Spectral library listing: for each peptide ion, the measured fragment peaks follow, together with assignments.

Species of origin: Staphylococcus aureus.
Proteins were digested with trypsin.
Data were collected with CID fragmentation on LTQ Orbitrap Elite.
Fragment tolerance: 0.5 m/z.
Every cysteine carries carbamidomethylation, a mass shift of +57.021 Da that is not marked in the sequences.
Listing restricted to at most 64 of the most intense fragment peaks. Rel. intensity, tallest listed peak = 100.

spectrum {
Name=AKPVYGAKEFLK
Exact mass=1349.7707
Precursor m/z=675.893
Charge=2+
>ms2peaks
478.44 <2.2> "y8²⁺", 528.18 <1.3>, 559.41 <1.0>, 567.60 <2.7> "y10-H2O²⁺",
576.53 <100.0> "y10²⁺", 577.37 <1.6>, 602.74 <1.8>, 603.45 <1.4>,
612.08 <2.0>, 615.74 <1.1>, 630.64 <1.1>, 631.58 <2.0> "y11-H2O²⁺",
640.67 <1.4>, 644.07 <1.3>, 646.06 <1.9>, 653.60 <5.6>,
657.32 <2.2>, 658.15 <3.1>, 658.99 <2.3>, 665.54 <1.0>,
667.01 <8.2> "parent-H2O²⁺", 792.55 <4.6> "y7", 793.62 <1.5> "y7+i", 955.71 <6.0> "y8",
956.58 <2.6> "y8+i", 1005.61 <1.5>, 1054.70 <1.0>, 1151.82 <16.8> "y10",
1152.71 <9.4> "y10+i", 1204.80 <1.1>, 1205.82 <1.3>
}
Conf.: 0.99

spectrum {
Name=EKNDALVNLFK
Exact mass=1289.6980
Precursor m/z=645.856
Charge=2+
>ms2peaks
240.19 <2.0>, 294.21 <1.5>, 372.33 <1.5>, 469.31 <2.1> "b4-H2O",
487.24 <2.0> "b4", 490.49 <1.4>, 509.16 <1.9>, 513.42 <1.4>,
521.43 <7.9> "y4", 522.32 <2.5> "y4+i", 523.18 <2.0>, 531.04 <2.2>,
532.00 <3.6>, 540.26 <2.1> "b5-H2O", 550.89 <2.9>, 551.80 <2.7>,
552.61 <2.3>, 554.57 <2.1>, 570.72 <2.5>, 580.12 <1.5>,
581.24 <3.1>, 581.95 <3.1>, 586.82 <1.4>, 587.58 <1.9>,
588.43 <1.4>, 594.08 <3.0>, 599.10 <2.3>, 600.02 <2.9>,
601.02 <3.6>, 602.04 <1.7>, 609.32 <2.2>, 610.18 <2.9>,
614.82 <2.1>, 616.07 <2.2>, 617.04 <1.7>, 617.99 <3.1>,
619.02 <1.4>, 620.38 <8.4> "y5", 621.67 <4.7>, 623.30 <1.6>,
627.12 <11.0>, 628.09 <18.8>, 628.88 <8.9>, 629.98 <2.1>,
631.13 <1.7>, 635.57 <2.3>, 637.06 <100.0> "parent-H2O²⁺", 637.85 <6.5>,
653.59 <1.4>, 663.77 <1.7>, 733.62 <6.2> "y6", 734.58 <2.5> "y6+i",
752.50 <3.1> "b7-H2O", 753.45 <1.9>, 770.58 <1.6>, 804.59 <5.4> "y7",
805.55 <2.3> "y7+i", 919.66 <2.3> "y8", 920.78 <2.3>, 997.67 <1.4> "b9",
1033.71 <10.0> "y9", 1034.74 <4.4> "y9+i", 1126.76 <1.7>, 1144.72 <2.4>
}
Conf.: 0.99

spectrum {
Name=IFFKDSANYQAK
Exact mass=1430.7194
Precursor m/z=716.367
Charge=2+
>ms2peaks
233.26 <11.8> "a2", 261.22 <8.3> "b2", 276.23 <12.6>, 408.22 <6.7> "b3",
509.28 <7.1> "y4", 512.72 <20.2> "y9²⁺", 552.64 <6.3>, 572.55 <6.2>,
586.53 <100.0> "y10²⁺", 587.79 <5.7>, 601.09 <6.7>, 614.14 <8.7>,
615.00 <6.0>, 623.46 <20.0> "y5 or a5", 628.43 <8.4>, 633.54 <6.1> "b5-H2O",
635.32 <5.3>, 637.00 <5.6>, 642.54 <8.7>, 643.55 <5.6>,
651.48 <19.3> "b5", 652.41 <7.3> "b5+i", 653.21 <5.7>, 654.31 <19.2>,
655.74 <13.7>, 658.99 <9.5>, 660.02 <55.9> "y11²⁺", 661.03 <5.8>,
662.42 <22.5>, 665.45 <5.2>, 669.64 <8.5>, 670.69 <12.5>,
671.60 <14.3>, 672.48 <9.4>, 676.46 <5.3> "y6-H2O", 680.54 <13.2>,
684.20 <12.1>, 686.15 <6.8>, 687.86 <8.1>, 688.74 <7.3>,
692.12 <7.9>, 694.21 <24.6> "y6", 694.94 <8.3>, 695.62 <8.3>,
697.83 <20.2>, 698.47 <24.5>, 699.25 <11.8>, 701.85 <5.7>,
707.34 <18.4> "parent-H2O²⁺", 708.10 <19.7>, 738.47 <6.2> "b6", 781.47 <29.5> "y7",
782.55 <12.9> "y7+i", 809.59 <5.2> "b7", 896.44 <90.4> "y8", 897.49 <27.4> "y8+i",
1024.54 <23.1> "y9", 1025.58 <16.5> "y9+i", 1086.65 <7.3> "b9", 1087.65 <6.0> "b9+i",
1171.60 <27.2> "y10", 1172.68 <10.0> "y10+i", 1285.63 <5.6> "b11", 1286.77 <5.7>
}
Conf.: 0.99